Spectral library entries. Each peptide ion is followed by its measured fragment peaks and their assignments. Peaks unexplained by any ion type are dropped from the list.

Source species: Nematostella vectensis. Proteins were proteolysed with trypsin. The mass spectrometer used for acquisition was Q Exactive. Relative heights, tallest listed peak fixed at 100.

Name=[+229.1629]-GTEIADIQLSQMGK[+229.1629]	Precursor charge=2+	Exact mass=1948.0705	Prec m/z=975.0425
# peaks
101.071;5 "Imm-Q"
104.053;2 "Imm-M"
201.123;3 "internal LS"
230.169;86 "whole tag"
231.098;2 "internal TE"
242.149;4 "internal IQ"
259.196;2 "a1"
287.191;15 "b1"
360.243;7 "a2"
376.274;28 "y1"
388.238;12 "b2"
433.296;40 "y2"
489.286;12 "a3"
517.280;56 "b3"
564.335;29 "y3"
602.368;11 "a4"
630.364;32 "b4"
673.406;2 "a5"
675.369;4 "y4-NH3"
692.393;17 "y4"
701.400;21 "b5"
761.417;3 "y5-H2O"
779.425;38 "y5"
816.427;100 "b6"
892.509;22 "y6"
901.518;3 "a7"
929.510;21 "b7"
1002.556;2 "y7-H2O"
1003.540;8 "y7-NH3"
1020.567;23 "y7"
1057.569;35 "b8"
1116.627;3 "y8-NH3"
1133.650;35 "y8"
1142.659;3 "a9"
1170.653;17 "b9"
1239.672;4 "b10-H2O"
1248.678;17 "y9"
1257.682;10 "b10"
1319.714;24 "y10"
1367.728;5 "b11-H2O"
1385.742;10 "b11"
1432.798;12 "y11"
1516.781;6 "b12"
1561.849;5 "y12"
1573.795;3 "b13"
1662.885;4 "y13"
END
Match confidence: secure, 99%

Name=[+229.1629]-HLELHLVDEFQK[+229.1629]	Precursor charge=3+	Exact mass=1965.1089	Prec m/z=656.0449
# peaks
101.071;1 "Imm-Q"
102.055;3 "Imm-E"
110.071;100 "Imm-H"
120.081;10 "Imm-F"
185.164;3 "internal LV-CO"
213.159;1 "internal LV"
223.155;8 "internal LH-CO"
230.169;24 "whole tag"
245.076;2 "internal DE"
251.149;5 "internal LH"
328.185;1 "internal LVD"
339.234;1 "a1"
364.233;1 "internal LHL"
367.228;8 "b1"
376.275;18 "y1"
480.312;4 "b2"
504.333;12 "y2"
536.326;2 "b7 2+"
581.357;2 "a3"
609.353;28 "b3"
651.400;12 "y3"
694.442;5 "a4"
704.427;1 "b4-H2O"
722.437;49 "b4"
762.432;2 "y4-H2O"
780.442;9 "y4"
831.501;34 "a5"
859.497;44 "b5"
878.438;1 "y5-NH3"
895.469;16 "y5"
944.582;3 "a6"
972.580;8 "b6"
994.537;12 "y6"
1107.620;5 "y7"
1186.677;4 "b8"
1315.716;2 "b9"
END
Match confidence: secure, 99%

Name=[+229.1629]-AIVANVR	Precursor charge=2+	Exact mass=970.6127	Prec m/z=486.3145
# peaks
112.087;15 "Imm-R-NH3"
157.108;4 "y1-H2O"
158.092;24 "y1-NH3"
175.118;100 "y1"
186.087;6 "internal AN"
186.123;5 "internal NV-CO"
214.118;4 "internal NV"
230.169;70 "whole tag"
257.160;16 "y2-NH3"
273.211;13 "a1"
274.186;7 "y2"
284.196;2 "internal IVA"
285.155;7 "internal VAN"
301.206;31 "b1"
371.203;8 "y3-NH3"
386.295;6 "a2"
388.231;3 "y3"
414.290;34 "b2"
442.240;4 "y4-NH3"
459.266;7 "y4"
513.358;44 "b3"
541.307;4 "y5-NH3"
558.334;14 "y5"
584.395;42 "b4"
670.442;9 "a5"
671.418;19 "y6"
698.437;55 "b5"
769.509;3 "a6"
797.504;5 "b6"
END
Match confidence: secure, 99%

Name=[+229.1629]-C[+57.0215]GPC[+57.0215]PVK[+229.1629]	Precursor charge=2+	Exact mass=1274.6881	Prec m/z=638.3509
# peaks
133.043;2 "Imm-C(cam)"
230.169;100 "whole tag"
315.111;2 "internal GPC[+57.0215]"
362.205;14 "a1"
376.274;32 "y1"
390.199;29 "b1"
419.224;2 "a2"
447.221;16 "b2"
544.272;2 "b3"
572.394;34 "y3"
629.339;2 "prec-H2O 2+"
676.309;7 "a4"
704.303;17 "b4"
732.422;4 "y4"
829.476;12 "y5"
872.428;12 "a6"
886.498;27 "y6"
900.420;13 "b6"
END
Match confidence: probable, 90%

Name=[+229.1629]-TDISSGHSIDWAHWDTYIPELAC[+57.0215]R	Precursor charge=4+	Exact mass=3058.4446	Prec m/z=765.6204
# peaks
110.071;98 "Imm-H"
133.043;1 "Imm-C(cam)"
136.075;17 "Imm-Y"
158.092;2 "y1-NH3"
159.091;22 "Imm-W"
175.118;11 "y1"
181.108;2 "internal AH-CO"
199.107;6 "internal PE-CO"
209.103;3 "internal AH"
227.102;10 "internal PE"
230.169;8 "whole tag"
237.122;2 "internal TY-CO"
265.117;2 "internal TY"
296.148;2 "internal HW-CO"
302.112;3 "internal DW"
318.122;4 "y2-NH3"
324.144;4 "internal HW"
331.217;1 "b1"
335.148;2 "y2"
340.186;4 "internal IPE"
385.150;3 "internal WDT-H2O"
389.159;2 "y3-NH3"
395.182;3 "internal WAH"
403.160;2 "internal WDT"
406.186;5 "y3"
411.222;3 "internal PELA"
439.171;3 "internal HWD"
446.243;15 "b2"
510.206;2 "internal DWAH"
519.269;18 "y4"
646.357;5 "b4"
648.311;9 "y5"
727.358;2 "y6-H2O"
728.337;6 "y6-NH3"
733.390;5 "b5"
745.363;100 "y6"
762.418;2 "a6"
772.400;3 "b6-H2O"
790.411;23 "b6"
858.447;12 "y7"
899.476;13 "a7"
927.471;15 "b7"
986.507;5 "a8"
996.493;10 "b8-H2O"
1014.502;18 "b8"
1021.512;7 "y8"
1109.576;6 "b9-H2O"
1122.557;8 "y9"
1127.585;5 "b9"
1224.602;8 "b10-H2O"
1237.584;11 "y10"
1242.612;35 "b10"
1400.697;5 "a11"
1410.680;2 "b11-H2O"
1423.662;8 "y11"
1428.689;8 "b11"
1481.717;6 "b12-H2O"
1499.727;27 "b12"
1608.791;6 "a13"
1618.771;4 "b13-H2O"
1636.784;13 "b13"
1794.868;3 "a14"
1822.864;4 "b14"
1919.883;7 "b15-H2O"
1937.891;21 "b15"
2010.943;3 "a16"
2020.929;25 "b16-H2O"
2038.941;7 "b16"
2174.008;2 "a17"
2183.990;2 "b17-H2O"
2201.993;2 "b17"
END
Match confidence: secure, 99%

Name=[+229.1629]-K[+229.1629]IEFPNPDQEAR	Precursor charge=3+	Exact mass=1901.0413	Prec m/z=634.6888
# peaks
101.071;4 "Imm-Q"
102.055;3 "Imm-E"
112.087;5 "Imm-R-NH3"
120.081;7 "Imm-F"
158.092;7 "y1-NH3"
175.118;36 "y1"
184.107;3 "internal PN-CO"
212.102;8 "internal PN"
229.129;3 "y2-NH3"
230.169;100 "whole tag"
246.155;24 "y2"
294.216;12 "b1 2+"
341.144;4 "internal PDQ"
503.256;24 "y4"
559.432;6 "a1"
587.426;4 "b1"
618.286;3 "y5"
672.515;8 "a2"
700.510;8 "b2"
715.334;22 "y6"
801.558;14 "a3"
829.380;4 "y7"
829.552;52 "b3"
926.437;16 "y8"
948.627;21 "a4"
976.620;29 "b4"
1073.496;8 "y9"
1073.673;5 "b5"
1159.721;8 "a6"
1187.715;25 "b6"
1202.548;3 "y10"
1315.620;4 "y11"
1399.793;16 "b8"
1527.855;3 "b9"
1656.897;3 "b10"
END
Match confidence: secure, 99%